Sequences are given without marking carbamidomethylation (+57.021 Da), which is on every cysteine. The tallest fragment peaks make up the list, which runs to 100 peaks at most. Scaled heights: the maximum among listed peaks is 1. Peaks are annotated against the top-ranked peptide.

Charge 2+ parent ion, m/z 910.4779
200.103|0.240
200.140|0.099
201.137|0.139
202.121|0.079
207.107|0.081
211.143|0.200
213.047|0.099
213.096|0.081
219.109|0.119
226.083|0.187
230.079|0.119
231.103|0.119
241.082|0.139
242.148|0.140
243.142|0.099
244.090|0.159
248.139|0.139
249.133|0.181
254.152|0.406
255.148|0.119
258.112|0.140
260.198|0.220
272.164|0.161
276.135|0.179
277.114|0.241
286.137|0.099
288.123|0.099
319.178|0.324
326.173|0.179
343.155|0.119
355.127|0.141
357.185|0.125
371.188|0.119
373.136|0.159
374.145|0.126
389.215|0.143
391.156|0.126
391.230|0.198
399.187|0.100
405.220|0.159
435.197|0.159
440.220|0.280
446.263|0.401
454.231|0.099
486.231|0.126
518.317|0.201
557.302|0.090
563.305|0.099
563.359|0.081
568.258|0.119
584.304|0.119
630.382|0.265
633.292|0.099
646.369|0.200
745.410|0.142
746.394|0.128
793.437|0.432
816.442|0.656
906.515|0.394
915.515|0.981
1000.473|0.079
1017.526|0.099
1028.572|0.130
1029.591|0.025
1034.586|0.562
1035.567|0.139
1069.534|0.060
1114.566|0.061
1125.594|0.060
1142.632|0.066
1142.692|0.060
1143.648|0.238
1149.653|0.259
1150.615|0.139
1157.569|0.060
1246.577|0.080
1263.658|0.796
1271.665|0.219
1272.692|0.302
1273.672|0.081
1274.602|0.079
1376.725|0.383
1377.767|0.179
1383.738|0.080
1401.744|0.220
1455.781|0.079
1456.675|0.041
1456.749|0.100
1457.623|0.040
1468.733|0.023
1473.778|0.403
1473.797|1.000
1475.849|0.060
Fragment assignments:
  200.10 b3+
  276.14 internal AGF
  389.22 internal QLF
  405.22 y3+
  518.32 y4+
  557.30 b6+
  646.37 y5+
  793.44 y6+
  906.52 y7+
  1034.59 y8+
  1157.57 b11-NH3+
  1263.66 y10+
  1376.73 y11+
  1455.78 y12-H2O+
  1456.75 y12-NH3+
  1473.80 y12+
First choice: AAGFPLNDQLFQLMVR
Confidence: 99%
Not ruled out: none in contention
Monoisotopic mass: 1818.9451 Da
Mass error: -2.1 ppm
Share of listed intensity explained: 29%
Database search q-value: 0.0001
Likely interfering peptide: LSAFEENLVADAIGELK, 2+, precursor 909.98. Ions: y2+ 260.20, y4+ 446.26, y6+ 630.38, y7+ 745.41, y8+ 816.44, y9+ 915.52, y11+ 1142.63

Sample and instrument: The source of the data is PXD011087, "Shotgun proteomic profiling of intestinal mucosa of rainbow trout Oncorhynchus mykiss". The sample comes from Oncorhynchus mykiss. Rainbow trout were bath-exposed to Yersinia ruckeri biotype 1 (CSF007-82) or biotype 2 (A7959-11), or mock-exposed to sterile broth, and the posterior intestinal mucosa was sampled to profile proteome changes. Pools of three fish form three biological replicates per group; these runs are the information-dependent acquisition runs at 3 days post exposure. Conditions of this sample: material: posterior intestinal mucosa; treatment: mock exposure (sterile tryptic soya broth); time: 3 days post exposure; extract: FASP tryptic digest. The protein sample was treated with trypsin for digestion. Instrument used: TripleTOF 5600.